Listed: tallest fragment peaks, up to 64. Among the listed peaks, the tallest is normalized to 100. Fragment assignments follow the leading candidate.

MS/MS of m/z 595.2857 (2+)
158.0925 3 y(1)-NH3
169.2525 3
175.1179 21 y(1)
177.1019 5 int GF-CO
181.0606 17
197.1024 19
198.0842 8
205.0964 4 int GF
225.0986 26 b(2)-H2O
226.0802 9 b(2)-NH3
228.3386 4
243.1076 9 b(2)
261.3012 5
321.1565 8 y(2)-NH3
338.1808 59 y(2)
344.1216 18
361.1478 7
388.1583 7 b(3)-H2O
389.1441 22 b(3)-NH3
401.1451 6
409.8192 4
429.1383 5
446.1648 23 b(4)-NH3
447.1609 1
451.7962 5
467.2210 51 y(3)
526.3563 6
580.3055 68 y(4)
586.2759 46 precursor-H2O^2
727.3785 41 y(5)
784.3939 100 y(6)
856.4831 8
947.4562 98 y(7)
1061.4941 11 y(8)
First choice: QNYGFIEYR (secure)
Modifications: none | Formula: C55H76N14O16 | Monoisotopic mass: 1188.5564 Da | Error: +0.4 ppm | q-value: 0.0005 | Cleavage: one end was not made by the enzyme | Order not shown by the fragments: none

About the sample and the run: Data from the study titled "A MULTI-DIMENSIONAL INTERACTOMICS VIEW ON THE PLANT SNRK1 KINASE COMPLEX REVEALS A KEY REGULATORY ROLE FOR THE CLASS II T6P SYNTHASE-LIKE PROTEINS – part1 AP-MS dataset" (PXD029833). The biological material was derived from Arabidopsis thaliana. The digesting enzyme was trypsin.